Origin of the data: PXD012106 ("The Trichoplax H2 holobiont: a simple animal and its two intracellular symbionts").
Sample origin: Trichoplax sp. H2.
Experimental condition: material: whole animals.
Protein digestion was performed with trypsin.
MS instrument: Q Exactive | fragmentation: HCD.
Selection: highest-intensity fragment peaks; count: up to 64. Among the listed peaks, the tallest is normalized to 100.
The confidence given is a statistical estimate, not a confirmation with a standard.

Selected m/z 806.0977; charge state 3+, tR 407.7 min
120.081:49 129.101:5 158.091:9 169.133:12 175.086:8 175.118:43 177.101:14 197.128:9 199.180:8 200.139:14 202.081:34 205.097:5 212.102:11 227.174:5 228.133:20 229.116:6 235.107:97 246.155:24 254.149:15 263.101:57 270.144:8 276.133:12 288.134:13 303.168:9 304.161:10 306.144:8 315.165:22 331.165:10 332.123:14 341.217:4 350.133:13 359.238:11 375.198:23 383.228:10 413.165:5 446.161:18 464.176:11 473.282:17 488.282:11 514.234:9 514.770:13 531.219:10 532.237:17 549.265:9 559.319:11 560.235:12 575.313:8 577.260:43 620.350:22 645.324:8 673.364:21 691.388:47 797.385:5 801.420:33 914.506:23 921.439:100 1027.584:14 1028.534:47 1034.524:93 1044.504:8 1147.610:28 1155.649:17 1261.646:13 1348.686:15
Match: FQYLEEVPVGLLPNLEELTGR [0.60]
Fragment assignments:
120.081 49 imm(F)
129.101 5 ?
158.091 9 y1-NH3
169.133 12 ?
175.086 8 ?
175.118 43 y1
177.101 14 ?
197.128 9 ?
199.180 8 ?
200.139 14 ?
202.081 34 ?
205.097 5 ?
212.102 11 ?
227.174 5 ?
228.133 20 ?
229.116 6 ?
235.107 97 ?
246.155 24 ?
254.149 15 ?
263.101 57 ?
270.144 8 ?
276.133 12 b2
288.134 13 ?
303.168 9 ?
304.161 10 ?
306.144 8 ?
315.165 22 ?
331.165 10 ?
332.123 14 ?
341.217 4 ?
350.133 13 ?
359.238 11 ?
375.198 23 ?
383.228 10 ?
413.165 5 ?
446.161 18 ?
464.176 11 ?
473.282 17 ?
488.282 11 ?
514.234 9 ?
514.770 13 y9(2+)
531.219 10 ?
532.237 17 ?
549.265 9 ?
559.319 11 ?
560.235 12 ?
575.313 8 y5
577.260 43 ?
620.350 22 ?
645.324 8 ?
673.364 21 ?
691.388 47 ?
797.385 5 ?
801.420 33 ?
914.506 23 ?
921.439 100 ?
1027.584 14 ?
1028.534 47 y9
1034.524 93 ?
1044.504 8 ?
1147.610 28 ?
1155.649 17 ?
1261.646 13 ?
1348.686 15 ?